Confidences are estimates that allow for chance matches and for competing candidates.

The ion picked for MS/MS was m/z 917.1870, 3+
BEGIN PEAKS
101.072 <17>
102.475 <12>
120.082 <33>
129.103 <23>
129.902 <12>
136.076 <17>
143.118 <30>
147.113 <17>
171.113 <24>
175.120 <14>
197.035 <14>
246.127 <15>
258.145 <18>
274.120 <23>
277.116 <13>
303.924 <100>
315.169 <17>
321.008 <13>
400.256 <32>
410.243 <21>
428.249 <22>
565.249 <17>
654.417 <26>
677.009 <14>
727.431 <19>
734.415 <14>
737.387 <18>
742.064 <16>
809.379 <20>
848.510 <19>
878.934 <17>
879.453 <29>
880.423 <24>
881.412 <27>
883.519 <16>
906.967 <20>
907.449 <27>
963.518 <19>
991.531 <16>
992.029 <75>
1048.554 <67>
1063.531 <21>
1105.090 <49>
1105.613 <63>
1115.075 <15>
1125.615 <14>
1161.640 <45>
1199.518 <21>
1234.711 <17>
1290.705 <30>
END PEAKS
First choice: GLSGLLLIGLGGAHKLEELQELEFGR (prob. 90%)
Modified residues: none | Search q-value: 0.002 | From protein: Collagen alpha-4(VI) chain (Col6a4, A2AX52) | Taxon: Mus musculus | Residues the ladder does not order: G1-L2, G11-E18, L19-G25
Fragment assignments: y(18)^2 (992.029), y(19)^2 (1048.554), y(20)^2 (1105.090), y(21)^2 (1161.640), immonium F (120.082), a(5) (400.256), a(2) (143.118), b(7) (654.417), b(2) (171.113), b(5) (428.249), b(5)-H2O (410.243), y(16)^2 (906.967), y(17)^2 (963.518), y(12)-NH3^2 (737.387), b(3) (258.145), immonium Q (101.072), b(4) (315.169), y(8) (991.531), y(1) (175.120)

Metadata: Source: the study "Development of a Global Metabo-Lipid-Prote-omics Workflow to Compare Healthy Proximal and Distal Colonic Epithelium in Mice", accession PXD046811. Sampled organism(s): Mus musculus. Recorded for this sample: genotype: wild type; health: healthy. Peptides were produced with trypsin as the protease. Spectra were recorded on Q Exactive HF-X using HCD fragmentation.